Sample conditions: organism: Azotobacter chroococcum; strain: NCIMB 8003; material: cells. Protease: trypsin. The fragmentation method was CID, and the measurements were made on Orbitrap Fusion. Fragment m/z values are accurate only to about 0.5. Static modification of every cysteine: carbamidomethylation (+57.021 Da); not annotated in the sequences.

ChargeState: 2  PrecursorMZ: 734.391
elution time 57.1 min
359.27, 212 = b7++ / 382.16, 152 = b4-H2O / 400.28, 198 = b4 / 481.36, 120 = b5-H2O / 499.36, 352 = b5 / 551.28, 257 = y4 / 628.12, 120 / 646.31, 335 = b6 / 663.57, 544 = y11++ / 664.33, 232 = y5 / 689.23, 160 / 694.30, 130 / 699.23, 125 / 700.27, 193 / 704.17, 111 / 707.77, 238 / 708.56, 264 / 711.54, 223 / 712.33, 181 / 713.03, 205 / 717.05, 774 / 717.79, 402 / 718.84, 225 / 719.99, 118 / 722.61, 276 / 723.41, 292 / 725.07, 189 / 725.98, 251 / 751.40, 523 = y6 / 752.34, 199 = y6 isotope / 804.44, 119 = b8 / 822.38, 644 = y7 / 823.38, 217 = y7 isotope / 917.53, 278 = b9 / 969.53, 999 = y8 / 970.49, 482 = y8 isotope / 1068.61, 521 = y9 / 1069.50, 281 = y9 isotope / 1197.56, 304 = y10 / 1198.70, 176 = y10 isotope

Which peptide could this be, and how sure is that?
AAKEVFASLFNDR
Match probability: 99%

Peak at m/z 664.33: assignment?
m/z 664.33, ion y5, the last 5 residues (LFNDR), charge 1+.